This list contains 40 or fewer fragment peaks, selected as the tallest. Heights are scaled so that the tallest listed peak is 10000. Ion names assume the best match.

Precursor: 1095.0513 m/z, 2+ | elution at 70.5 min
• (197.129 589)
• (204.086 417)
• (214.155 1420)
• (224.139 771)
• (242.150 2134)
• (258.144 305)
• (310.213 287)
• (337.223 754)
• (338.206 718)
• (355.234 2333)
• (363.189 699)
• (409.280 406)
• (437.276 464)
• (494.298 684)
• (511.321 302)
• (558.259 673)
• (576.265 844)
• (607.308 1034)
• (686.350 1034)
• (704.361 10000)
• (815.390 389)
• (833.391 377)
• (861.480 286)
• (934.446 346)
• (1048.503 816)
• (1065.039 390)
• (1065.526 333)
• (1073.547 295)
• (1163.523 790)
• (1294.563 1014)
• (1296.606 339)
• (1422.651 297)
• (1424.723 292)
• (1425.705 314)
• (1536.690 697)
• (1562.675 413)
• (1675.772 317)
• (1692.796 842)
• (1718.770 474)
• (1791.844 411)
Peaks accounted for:
363.19  y3
607.31  y5
704.36  y6
934.45  y8
1048.50  y9
1163.52  y10
1294.56  y11
242.15  b2
355.23  b3
511.32  b5
258.14  y2-H2O
686.35  y6-H2O
815.39  y7-H2O
1562.68  y13-NH3
1718.77  y15-NH3
224.14  b2-H2O
337.22  b3-H2O
338.21  b3-NH3
437.28  b4-NH3
494.30  b5-NH3
214.16  a2
558.26  PPFSE internal
Leading candidate: QLIVGVNK[+43.0058]MDNTEPPFSEK
Confidence: 90%
Mods: carbamylation on K8
Mass error: +2.1 ppm
Neutral mass: 2188.088 Da
Order not shown by the fragments: Q1-L2, V4-G5, V6-K8, T12-E13, P15-F16, S17-K19

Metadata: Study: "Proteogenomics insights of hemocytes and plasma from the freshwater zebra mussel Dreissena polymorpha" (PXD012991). Biological source: Dreissena polymorpha. The protease used was trypsin. Tandem mass spectra were obtained on Q Exactive.